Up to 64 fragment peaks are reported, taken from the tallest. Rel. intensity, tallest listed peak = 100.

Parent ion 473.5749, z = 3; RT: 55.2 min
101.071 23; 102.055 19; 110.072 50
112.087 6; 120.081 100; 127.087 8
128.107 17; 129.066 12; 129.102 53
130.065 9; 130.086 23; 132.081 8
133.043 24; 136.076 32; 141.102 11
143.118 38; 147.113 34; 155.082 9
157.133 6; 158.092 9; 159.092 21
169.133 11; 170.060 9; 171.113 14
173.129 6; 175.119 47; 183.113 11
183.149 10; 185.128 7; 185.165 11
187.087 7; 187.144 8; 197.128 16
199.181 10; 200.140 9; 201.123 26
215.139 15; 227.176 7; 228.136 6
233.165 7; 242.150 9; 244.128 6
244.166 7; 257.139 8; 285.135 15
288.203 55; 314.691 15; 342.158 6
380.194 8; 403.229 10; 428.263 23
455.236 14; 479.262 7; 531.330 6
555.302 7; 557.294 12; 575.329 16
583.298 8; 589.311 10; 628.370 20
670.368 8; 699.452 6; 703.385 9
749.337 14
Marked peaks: y1 (175.119); y2 (288.203); y3 (403.229); y4 (589.311); y5 (749.337); b2 (244.128); b5 (557.294); b6 (670.368); y1-NH3 (158.092); immonium E (102.055); immonium R-NH3 (112.087); immonium C(cam) (133.043); immonium W (159.092)
Sequences that fit:
- KDAELLC(+57.02)WDLR | secure
Mass error: +0.3 ppm
Intensity explained: 23%
Backbone bonds with an ion: 7 of 10
Organism: Homo sapiens
Stretches of unproven order: K1-D2, A3-L5

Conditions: Origin (species): Homo sapiens. Digestion of the proteins employed trypsin. Instrument: Q Exactive, HCD.